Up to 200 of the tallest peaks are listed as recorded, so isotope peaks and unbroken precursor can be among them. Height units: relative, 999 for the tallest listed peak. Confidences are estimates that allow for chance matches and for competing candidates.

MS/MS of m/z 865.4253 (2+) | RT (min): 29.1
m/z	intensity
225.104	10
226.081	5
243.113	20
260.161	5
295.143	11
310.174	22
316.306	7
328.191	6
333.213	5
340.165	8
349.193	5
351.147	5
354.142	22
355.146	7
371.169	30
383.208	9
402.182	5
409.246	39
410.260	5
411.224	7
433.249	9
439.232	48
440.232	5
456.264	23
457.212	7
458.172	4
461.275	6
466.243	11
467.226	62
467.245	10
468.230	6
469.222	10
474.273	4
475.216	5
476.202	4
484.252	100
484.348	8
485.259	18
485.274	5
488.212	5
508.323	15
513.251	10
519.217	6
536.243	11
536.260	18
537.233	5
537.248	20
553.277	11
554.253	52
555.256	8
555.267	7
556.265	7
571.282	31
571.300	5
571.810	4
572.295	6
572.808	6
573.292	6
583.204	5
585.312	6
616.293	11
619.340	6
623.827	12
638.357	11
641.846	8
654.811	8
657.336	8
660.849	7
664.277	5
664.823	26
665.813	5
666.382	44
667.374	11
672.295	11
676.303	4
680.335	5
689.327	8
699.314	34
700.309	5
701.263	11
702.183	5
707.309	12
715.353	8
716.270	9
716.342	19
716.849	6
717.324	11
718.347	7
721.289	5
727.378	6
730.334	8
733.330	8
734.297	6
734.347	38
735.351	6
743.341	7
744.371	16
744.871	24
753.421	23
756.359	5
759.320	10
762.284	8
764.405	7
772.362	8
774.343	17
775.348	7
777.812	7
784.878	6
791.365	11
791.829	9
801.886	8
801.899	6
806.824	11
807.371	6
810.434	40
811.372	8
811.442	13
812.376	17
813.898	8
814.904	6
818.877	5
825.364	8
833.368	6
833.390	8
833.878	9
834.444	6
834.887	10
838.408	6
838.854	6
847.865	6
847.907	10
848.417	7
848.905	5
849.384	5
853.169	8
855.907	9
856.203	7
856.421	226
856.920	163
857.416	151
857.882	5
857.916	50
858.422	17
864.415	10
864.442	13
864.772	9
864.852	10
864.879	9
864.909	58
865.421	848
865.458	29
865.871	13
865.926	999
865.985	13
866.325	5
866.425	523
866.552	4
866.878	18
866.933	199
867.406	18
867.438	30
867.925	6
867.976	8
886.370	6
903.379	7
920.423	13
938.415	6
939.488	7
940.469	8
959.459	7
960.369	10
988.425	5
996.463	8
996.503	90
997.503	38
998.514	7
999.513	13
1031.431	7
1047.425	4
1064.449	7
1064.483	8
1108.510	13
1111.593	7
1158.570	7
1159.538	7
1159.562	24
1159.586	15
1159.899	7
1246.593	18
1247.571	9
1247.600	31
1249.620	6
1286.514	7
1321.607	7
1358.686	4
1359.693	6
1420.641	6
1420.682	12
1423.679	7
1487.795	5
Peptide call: QNQISYGQ[+0.9840]GSGTVVYK 99%
Monoisotopic mass: 1728.8319 Da
Bonds covered: 12 of 15
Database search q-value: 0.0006
Annotation:
b2-NH3 226.081
b2 243.113
y2 310.174
b3-NH3 354.142
b3-NH3 13C 355.146
b3 371.169
y3 409.246
b4-H2O 466.243
b4-NH3 467.226
b4-NH3 13C 468.230
b4 484.252
b4 13C 485.259
y4 508.323
b5-H2O 553.277
b5-NH3 554.253
b5-NH3 13C 555.256
b5 571.282
y6 666.382
y13(2+) 680.335
b6-H2O 716.342
b6-NH3 717.324
b6 734.347
b6 13C 735.351
y14(2+) 744.371
y14(2+) 13C 744.871
y7 753.421
b7-NH3 774.343
b7-NH3 13C 775.348
b7 791.365
y8 810.434
y8 13C 811.442
precursor-H2O(2+) 856.421
precursor-H2O(2+) 13C 856.920
precursor-H2O(2+) 13C2 857.416
precursor-H2O(2+) 13C3 857.916
precursor(2+) 865.421
precursor(2+) 13C 865.926
precursor(2+) 13C2 866.425
precursor(2+) 13C3 866.933
b8-NH3 903.379
b8 920.423
y9 939.488
y10 996.503
y10 13C 997.503
y10 13C2 998.514
b10-NH3 1047.425
b10 1064.449
y11 1159.562
y12 1246.593
b13 1321.607
y13 1359.693
b14 1420.682

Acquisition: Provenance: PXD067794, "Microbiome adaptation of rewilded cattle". Species: Bos taurus. The sample: material: feces; setting: rewilded free-ranging herd, forest and coastal foraging; extract: microbial cell protein, in-gel tryptic digest. Proteins were cut into peptides with trypsin. Instrument used: timsTOF Pro.